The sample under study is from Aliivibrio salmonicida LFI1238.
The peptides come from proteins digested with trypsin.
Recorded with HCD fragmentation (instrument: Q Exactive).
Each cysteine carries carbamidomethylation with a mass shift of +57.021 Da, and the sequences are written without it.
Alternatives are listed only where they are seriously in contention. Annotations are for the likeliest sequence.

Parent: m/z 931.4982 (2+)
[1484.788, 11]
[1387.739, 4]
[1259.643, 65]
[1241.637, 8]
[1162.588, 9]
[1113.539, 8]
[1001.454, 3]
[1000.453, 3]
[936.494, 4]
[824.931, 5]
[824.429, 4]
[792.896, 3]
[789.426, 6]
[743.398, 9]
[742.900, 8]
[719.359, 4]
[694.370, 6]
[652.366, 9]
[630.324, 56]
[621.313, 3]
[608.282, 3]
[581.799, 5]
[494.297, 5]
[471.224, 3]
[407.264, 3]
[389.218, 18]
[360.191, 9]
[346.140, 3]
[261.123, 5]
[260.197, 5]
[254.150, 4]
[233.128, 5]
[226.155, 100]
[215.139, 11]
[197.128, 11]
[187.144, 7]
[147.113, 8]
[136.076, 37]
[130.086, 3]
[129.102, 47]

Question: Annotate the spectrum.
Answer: {"y1-18": 129.102, "y1-17": 130.086, "immonium Y": 136.076, "y1": 147.113, "a2": 187.144, "b2-18": 197.128, "b2": 215.139, "internal PK": 226.155, "internal YP-28": 233.128, "y2": 260.197, "internal YP": 261.123, "b3-18": 360.191, "internal YPK": 389.218, "y3": 407.264, "internal PPEF": 471.224, "y4": 494.297, "y10^2": 581.799, "internal PPEFH": 608.282, "y11-18^2": 621.313, "y11^2": 630.324, "y6": 652.366, "y12^2": 694.370, "b13-18^2": 719.359, "y13^2": 742.900, "y13^2 M+1": 743.398, "y7": 789.426, "b14-18^2": 792.896, "y14^2": 824.429, "y14^2 M+1": 824.931, "y8": 936.494, "y10": 1162.588, "y11-18": 1241.637, "y11": 1259.643, "y12": 1387.739, "y13": 1484.788}

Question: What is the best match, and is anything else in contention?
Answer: ITYPKPPEFHGTSFLK
Certainty: secure

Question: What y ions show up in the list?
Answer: y1, y2, y3, y4, y6, y7, y8, y10, y11, y12, y13 and y14.

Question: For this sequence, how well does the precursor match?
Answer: Compared with the calculated m/z (931.4960), the error amounts to +2.4 ppm.

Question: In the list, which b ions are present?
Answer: b2.

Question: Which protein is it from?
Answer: Exported protein (VSAL_II0361, B6EQY5), residues 183 to 198.